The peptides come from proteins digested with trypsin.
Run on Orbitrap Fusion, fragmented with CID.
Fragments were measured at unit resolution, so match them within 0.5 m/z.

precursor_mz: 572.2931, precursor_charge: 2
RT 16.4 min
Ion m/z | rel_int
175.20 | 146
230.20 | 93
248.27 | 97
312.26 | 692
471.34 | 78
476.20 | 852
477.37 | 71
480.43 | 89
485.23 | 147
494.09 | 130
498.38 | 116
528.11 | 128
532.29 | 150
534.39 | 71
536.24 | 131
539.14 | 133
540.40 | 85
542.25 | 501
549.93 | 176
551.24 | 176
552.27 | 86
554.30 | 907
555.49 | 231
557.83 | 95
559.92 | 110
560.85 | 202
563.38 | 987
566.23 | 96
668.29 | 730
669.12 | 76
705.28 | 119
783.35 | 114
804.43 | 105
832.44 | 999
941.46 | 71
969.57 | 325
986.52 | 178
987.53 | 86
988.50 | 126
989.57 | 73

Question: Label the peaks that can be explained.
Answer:
175.20  y1
312.26  y2
476.20  b2
477.37  b2 isotope
498.38  y4
563.38  precursor-H2O^2
668.29  y5
669.12  y5 isotope
783.35  y6
804.43  a5
832.44  b5
941.46  a6
969.57  b6

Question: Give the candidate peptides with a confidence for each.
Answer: (+229.16)-MDK(+42.01)GEHR, almost certain, 99%